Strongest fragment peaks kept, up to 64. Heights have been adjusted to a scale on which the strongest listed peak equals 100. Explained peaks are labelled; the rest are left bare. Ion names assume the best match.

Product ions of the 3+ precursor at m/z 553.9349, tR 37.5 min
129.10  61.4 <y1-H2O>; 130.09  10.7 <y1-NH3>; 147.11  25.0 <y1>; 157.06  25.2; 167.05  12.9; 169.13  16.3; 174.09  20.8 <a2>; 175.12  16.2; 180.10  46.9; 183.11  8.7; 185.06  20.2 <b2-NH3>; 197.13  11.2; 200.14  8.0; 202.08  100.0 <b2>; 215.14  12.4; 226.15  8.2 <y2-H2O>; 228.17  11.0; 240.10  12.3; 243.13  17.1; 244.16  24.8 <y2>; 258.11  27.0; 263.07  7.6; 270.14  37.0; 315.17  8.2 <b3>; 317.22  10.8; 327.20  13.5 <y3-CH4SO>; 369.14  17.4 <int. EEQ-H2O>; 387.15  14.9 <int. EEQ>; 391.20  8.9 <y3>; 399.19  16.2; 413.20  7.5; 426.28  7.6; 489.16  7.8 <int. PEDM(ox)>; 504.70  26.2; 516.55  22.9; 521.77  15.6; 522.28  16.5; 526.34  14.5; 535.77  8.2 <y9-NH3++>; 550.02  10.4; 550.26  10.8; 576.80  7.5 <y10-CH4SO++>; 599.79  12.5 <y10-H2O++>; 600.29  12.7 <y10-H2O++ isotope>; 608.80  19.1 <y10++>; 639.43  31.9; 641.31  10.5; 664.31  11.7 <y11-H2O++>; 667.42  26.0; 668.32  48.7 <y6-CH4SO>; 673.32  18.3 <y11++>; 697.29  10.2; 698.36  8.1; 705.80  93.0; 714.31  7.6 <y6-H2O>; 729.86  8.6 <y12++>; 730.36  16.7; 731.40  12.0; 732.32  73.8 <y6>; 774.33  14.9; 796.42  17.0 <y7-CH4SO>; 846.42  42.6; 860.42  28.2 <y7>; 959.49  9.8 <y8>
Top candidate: SNLEEQVKPEDM(ox)PK [almost certain]
Modifications: oxidation on M12 | Formula: C69H114N18O27S | Monoisotopic mass: 1658.7822 Da | Precursor error: +0.4 ppm | Explained intensity: 47% | Cleavages seen: 9 of 13 | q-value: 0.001 | From protein: Protein kinase domain-containing protein (AXG93_4202s1020, A0A176WFV6) | Precursor neutral mass: 1658.783 Da | Order not shown by the fragments: S1-N2, E5-Q6, P9-D11

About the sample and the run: Origin (species): Marchantia polymorpha. The proteins underwent trypsin digestion. Acquisition details: instrument Orbitrap Exploris 480, fragmentation HCD.